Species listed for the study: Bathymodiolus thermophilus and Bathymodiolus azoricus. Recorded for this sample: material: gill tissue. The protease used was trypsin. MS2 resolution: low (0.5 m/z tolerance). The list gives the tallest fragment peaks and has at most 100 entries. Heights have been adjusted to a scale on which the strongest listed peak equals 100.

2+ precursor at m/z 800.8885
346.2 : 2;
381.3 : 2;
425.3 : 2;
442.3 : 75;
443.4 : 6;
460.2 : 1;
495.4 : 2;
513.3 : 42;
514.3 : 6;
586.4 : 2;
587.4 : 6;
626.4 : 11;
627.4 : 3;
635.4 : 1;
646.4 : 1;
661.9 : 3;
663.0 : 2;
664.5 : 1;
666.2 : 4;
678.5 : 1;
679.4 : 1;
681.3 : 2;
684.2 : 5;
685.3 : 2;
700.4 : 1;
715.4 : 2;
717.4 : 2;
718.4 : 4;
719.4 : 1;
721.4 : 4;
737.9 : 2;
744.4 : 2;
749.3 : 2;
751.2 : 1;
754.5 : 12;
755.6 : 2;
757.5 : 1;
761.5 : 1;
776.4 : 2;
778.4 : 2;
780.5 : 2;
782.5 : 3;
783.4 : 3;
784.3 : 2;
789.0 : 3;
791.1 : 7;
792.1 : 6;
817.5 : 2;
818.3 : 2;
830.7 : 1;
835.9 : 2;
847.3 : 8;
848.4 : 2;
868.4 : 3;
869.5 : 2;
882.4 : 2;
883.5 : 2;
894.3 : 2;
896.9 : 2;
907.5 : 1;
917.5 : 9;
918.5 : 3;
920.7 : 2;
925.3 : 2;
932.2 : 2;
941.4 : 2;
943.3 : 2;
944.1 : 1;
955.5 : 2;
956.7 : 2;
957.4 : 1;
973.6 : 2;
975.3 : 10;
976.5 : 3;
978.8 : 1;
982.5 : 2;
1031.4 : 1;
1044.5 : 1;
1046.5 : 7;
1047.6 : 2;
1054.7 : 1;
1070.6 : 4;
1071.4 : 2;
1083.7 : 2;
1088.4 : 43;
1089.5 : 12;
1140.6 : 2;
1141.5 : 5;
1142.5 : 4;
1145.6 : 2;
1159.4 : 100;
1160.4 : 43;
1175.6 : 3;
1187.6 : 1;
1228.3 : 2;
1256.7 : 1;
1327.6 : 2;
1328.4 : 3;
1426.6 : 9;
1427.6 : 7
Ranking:
1) DYFEEYQIAPAVR (0.99)
Molecular formula: C74H105N17O23 | Backbone bonds with an ion: 10 of 12 | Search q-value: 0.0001
Peak assignments: 442.3 is y4, 513.3 is y5 +A, 626.4 is y6 +I, 754.5 is y7 +Q, 917.5 is y8 +Y, 1046.5 is y9 +E, 1175.6 is y10 +E, 661.9 is y11²⁺ +F, 684.2 is b5, 847.3 is b6 +Y, 975.3 is b7 +Q, 1088.4 is b8 +I, 1159.4 is b9 +A, 1327.6 is b11 +PA, 1426.6 is b12 +V, 666.2 is b5-H2O, 1070.6 is b8-H2O, 1141.5 is b9-H2O, 443.4 is y4 M+1, 514.3 is y5 M+1, 627.4 is y6 M+1, 685.3 is b5 M+1, 755.6 is y7 M+1, 848.4 is b6 M+1, 918.5 is y8 M+1, 976.5 is b7 M+1, 1047.6 is y9 M+1, 1089.5 is b8 M+1, 1160.4 is b9 M+1, 1427.6 is b12 M+1